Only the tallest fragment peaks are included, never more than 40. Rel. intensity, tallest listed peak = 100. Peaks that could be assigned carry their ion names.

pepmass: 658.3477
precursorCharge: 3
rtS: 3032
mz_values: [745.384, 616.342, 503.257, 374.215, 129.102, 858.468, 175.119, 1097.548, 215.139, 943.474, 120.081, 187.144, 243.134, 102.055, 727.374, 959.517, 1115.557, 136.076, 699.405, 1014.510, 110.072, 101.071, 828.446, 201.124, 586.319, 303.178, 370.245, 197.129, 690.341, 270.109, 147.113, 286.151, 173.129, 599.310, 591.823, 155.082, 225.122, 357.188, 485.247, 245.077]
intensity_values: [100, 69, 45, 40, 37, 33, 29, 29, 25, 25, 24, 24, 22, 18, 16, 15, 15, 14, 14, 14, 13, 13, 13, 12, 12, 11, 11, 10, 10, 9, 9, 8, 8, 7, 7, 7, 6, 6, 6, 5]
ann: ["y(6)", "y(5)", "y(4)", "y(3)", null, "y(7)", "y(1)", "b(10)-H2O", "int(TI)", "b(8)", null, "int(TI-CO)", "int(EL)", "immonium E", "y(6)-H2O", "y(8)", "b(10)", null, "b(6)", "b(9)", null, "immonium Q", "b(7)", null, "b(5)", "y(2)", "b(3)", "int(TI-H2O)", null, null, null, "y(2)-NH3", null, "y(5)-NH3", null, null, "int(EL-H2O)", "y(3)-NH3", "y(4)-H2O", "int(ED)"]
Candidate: KIQSELEDATIELEAQR (99%)
Chemical formula: C83H141N23O32
Monoisotopic mass: 1972.0113 Da
Precursor mass error: +5.0 ppm
Share of listed intensity explained: 81%
Bonds covered: 13 of 16
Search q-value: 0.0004
Protein match: Myosin heavy chain, non-muscle (zip, Q99323)
Taxon: Drosophila melanogaster
Residues the ladder does not order: K1-Q3, S4-E5

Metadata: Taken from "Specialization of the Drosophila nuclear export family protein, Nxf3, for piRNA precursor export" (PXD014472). The material is from Drosophila melanogaster. Recorded for this sample: strain: w1118; material: ovary; genotype: wild type (control); time: 3-5 days old; treatment: Nxf3 immunoprecipitation; extract: anti-Nxf3 immunoprecipitate, on-bead trypsin digest. The proteins were cleaved with trypsin. MS instrument: Q Exactive HF | fragmentation: HCD.